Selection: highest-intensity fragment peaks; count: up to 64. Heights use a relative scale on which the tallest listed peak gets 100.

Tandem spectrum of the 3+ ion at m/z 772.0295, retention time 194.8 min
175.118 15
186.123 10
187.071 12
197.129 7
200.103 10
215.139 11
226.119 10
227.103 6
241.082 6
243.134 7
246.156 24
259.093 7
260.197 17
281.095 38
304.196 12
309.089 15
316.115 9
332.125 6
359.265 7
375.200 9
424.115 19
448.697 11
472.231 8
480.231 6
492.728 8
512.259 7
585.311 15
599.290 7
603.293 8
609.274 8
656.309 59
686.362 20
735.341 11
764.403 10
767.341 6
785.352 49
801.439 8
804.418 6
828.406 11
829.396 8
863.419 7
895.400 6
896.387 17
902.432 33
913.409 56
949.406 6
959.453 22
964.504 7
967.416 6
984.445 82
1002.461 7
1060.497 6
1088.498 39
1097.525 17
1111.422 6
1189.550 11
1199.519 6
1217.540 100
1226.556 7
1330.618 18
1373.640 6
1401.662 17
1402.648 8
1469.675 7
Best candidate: RWELTSEGEEIAQEGSHEAR
Chance of being right: 99%
Modified residues: none | Calculated monoisotopic mass: 2313.0622 Da | Precursor mass error: +1.9 ppm | Intensity explained: 75% | Bond coverage: 16 of 19 | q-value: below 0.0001 | From protein: Phenylalanine--tRNA ligase alpha subunit (FARSA, U3B9Z7) | Species: Callithrix jacchus | Residues whose order the peaks leave open: R1-E3, S6-E7
Assigned peaks:
175.118 15 y1
186.123 10 ?
187.071 12 EG internal
197.129 7 LT-H2O internal
200.103 10 AQ internal
215.139 11 LT internal
226.119 10 ?
227.103 6 ?
241.082 6 EE-H2O internal
243.134 7 EL internal
246.156 24 y2
259.093 7 EE internal
260.197 17 ?
281.095 38 ?
304.196 12 ?
309.089 15 ?
316.115 9 EGE internal
332.125 6 ?
359.265 7 ?
375.200 9 y3
424.115 19 ?
448.697 11 y8-NH3^2+
472.231 8 b3
480.231 6 b8^2+
492.728 8 y9^2+
512.259 7 y4
585.311 15 b4
599.290 7 y5
603.293 8 ?
609.274 8 b10^2+
656.309 59 y6
686.362 20 b5
735.341 11 ?
764.403 10 ?
767.341 6 y7-H2O
785.352 49 y7
801.439 8 ?
804.418 6 ?
828.406 11 ?
829.396 8 ?
863.419 7 ?
895.400 6 y8-H2O
896.387 17 y8-NH3
902.432 33 b7
913.409 56 y8
949.406 6 ?
959.453 22 b8
964.504 7 ?
967.416 6 y9-NH3
984.445 82 y9
1002.461 7 ?
1060.497 6 a9
1088.498 39 b9
1097.525 17 y10
1111.422 6 ?
1189.550 11 a10
1199.519 6 b10-H2O
1217.540 100 b10
1226.556 7 y11
1330.618 18 b11
1373.640 6 ?
1401.662 17 b12
1402.648 8 ?
1469.675 7 ?

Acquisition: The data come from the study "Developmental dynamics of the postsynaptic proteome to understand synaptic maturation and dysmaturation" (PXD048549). Species listed for the study: Callithrix jacchus and Mus musculus. Experimental condition: health: normal; time: adult; extract: postsynaptic density fraction. Cleaved with trypsin. Setup: Q Exactive HF-X, HCD.